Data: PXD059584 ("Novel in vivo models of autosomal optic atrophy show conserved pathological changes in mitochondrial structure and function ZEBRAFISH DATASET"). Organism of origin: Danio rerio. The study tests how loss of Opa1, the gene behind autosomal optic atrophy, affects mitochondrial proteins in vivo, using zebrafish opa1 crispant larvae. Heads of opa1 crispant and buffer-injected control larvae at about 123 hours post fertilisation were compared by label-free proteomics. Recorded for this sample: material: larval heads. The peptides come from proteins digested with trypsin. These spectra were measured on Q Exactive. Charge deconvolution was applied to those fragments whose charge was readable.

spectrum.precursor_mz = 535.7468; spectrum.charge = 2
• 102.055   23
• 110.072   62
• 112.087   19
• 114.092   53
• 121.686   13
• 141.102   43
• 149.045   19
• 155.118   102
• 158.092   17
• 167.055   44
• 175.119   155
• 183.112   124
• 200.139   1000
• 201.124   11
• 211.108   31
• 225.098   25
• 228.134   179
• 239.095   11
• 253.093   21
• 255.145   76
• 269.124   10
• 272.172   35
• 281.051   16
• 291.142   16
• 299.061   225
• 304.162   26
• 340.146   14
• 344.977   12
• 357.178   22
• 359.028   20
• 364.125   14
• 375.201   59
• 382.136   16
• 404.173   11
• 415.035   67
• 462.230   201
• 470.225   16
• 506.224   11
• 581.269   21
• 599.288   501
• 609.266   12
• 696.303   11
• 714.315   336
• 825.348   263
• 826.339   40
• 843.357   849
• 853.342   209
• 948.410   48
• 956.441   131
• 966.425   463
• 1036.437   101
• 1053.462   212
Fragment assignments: 175.12: y1 +R; 304.16: y2 +E; 375.20: y3 +A; 462.23: y4 +S; 599.29: y5 +H; 714.32: y6 +D; 843.36: y7 +E; 956.44: y8 +I; 228.13: b2 +NI; 357.18: b3 +E; 609.27: b5 +DH; 158.09: y1-NH3; 291.14: y5-H2O 2+; 825.35: y7-H2O; 826.34: y7-NH3; 211.11: b2-NH3; 340.15: b3-NH3; 200.14: a2; 581.27: a5; 225.10: HS internal; 253.09: DH internal; 364.13: EDH-H2O internal; 382.14: EDH internal; 102.06: imm(E); 110.07: imm(H); 112.09: imm(R-NH3)
Peptide: NIEDHSAER
Chance of being right: 0.99
Other contenders: none
Modifications: none
Formula: C42H67N15O18
Monoisotopic mass: 1069.4789 Da
Precursor error: +0.2 ppm
Bonds covered: 8 of 8
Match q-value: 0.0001
Precursor neutral mass: 1069.479 Da